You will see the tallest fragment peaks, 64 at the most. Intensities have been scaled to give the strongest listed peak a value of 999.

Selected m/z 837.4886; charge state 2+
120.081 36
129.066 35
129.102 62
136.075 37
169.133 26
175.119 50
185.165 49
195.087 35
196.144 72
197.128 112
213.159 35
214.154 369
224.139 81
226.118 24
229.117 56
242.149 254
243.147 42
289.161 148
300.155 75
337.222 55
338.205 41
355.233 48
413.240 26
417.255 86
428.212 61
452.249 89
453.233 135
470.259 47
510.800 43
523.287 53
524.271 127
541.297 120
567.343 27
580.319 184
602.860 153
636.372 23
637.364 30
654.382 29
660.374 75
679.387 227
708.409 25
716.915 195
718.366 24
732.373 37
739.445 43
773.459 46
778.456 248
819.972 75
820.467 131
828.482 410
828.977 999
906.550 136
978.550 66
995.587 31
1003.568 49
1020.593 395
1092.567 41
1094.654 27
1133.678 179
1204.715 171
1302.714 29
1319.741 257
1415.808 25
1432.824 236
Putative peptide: QIIDAINKVVYKGGR (0.99)
Formula: C75H128N22O21 | Calculated monoisotopic mass: 1672.9624 Da | Explained intensity: 86% | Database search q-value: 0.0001 | Protein match: Collagen alpha-3(VI) chain (COL6A3, P12111) | Organism: Homo sapiens | Residues the ladder does not order: none
Identified fragments:
136.08 → immonium Y
175.12 → y1
214.15 → a2
224.14 → b2-H2O
229.12 → ID internal
242.15 → b2
243.15 → NK internal
289.16 → y3
300.16 → IDA internal
337.22 → b3-H2O
338.21 → b3-NH3
355.23 → b3
413.24 → IIDA internal
417.26 → y4
452.25 → b4-H2O
453.23 → b4-NH3
470.26 → b4
510.80 → y9²⁺
523.29 → b5-H2O
524.27 → b5-NH3
541.30 → b5
567.34 → y10²⁺
580.32 → y5
602.86 → y11²⁺
636.37 → b6-H2O
654.38 → b6
660.37 → y12²⁺
679.39 → y6
708.41 → y13-NH3²⁺
716.92 → y13²⁺
773.46 → y14²⁺
778.46 → y7
828.48 → precursor-H2O²⁺
828.98 → precursor-NH3²⁺
906.55 → y8
995.59 → b9
1003.57 → y9-NH3
1020.59 → y9
1094.65 → b10
1133.68 → y10
1204.72 → y11
1302.71 → y12-NH3
1319.74 → y12
1415.81 → y13-NH3
1432.82 → y13

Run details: Sample species: Homo sapiens. Conditions of this sample: material: healthy skin; clinical group: healthy volunteer. Proteins were proteolysed with trypsin. Instrument: Q Exactive; fragmentation: HCD.